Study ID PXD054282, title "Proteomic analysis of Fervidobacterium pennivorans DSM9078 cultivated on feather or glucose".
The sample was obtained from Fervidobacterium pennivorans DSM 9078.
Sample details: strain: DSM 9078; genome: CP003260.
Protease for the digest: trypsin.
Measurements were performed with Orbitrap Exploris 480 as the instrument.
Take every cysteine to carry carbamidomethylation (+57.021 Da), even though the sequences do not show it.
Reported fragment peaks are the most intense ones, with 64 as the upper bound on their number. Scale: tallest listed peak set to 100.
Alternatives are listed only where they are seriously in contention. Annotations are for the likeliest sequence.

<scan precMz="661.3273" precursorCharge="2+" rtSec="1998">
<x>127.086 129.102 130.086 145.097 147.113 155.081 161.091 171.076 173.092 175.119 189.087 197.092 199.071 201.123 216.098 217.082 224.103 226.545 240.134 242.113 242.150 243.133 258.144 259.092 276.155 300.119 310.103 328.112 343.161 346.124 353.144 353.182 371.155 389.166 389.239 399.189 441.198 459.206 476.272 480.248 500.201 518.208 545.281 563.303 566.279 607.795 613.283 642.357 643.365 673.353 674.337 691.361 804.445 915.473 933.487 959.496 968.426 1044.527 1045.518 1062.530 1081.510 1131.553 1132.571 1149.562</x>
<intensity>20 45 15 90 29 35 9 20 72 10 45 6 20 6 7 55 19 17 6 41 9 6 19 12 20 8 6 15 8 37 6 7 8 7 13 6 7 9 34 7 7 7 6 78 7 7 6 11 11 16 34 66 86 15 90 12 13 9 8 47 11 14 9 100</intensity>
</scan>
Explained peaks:
mz,ion
147.113,y1 +K
276.155,y2 +E
389.239,y3 +L
476.272,y4 +S
563.303,y5 +S
691.361,y6 +Q
804.445,y7 +L
933.487,y8 +E
1062.530,y9 +E
1149.562,y10 +S
173.092,b2 +AT
389.166,b4 +SE
518.208,b5 +E
129.102,y1-H2O
130.086,y1-NH3
258.144,y2-H2O
673.353,y6-H2O
674.337,y6-NH3
915.473,y8-H2O
1044.527,y9-H2O
1131.553,y10-H2O
566.279,y10-H2O^2+
155.081,b2-H2O
242.113,b3-H2O
371.155,b4-H2O
500.201,b5-H2O
613.283,b6-H2O
145.097,a2
161.091,int. TS-CO
171.076,int. TS-H2O
189.087,int. TS
199.071,int. SE-H2O
201.123,int. SL
216.098,int. QS
217.082,int. SE
242.150,int. LQ
243.133,int. EL
259.092,int. EE
328.112,int. SEE-H2O
346.124,int. SEE
459.206,int. SEEL
Plausible peptides:
1. ATSEELQSSLEK 0.99
Modified residues: none
Error: -0.6 ppm
Explained intensity: 85%
Bond coverage: 10 of 11
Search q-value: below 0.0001
Observed mass: 1320.640 Da
Peptide ends: one end was not made by the enzyme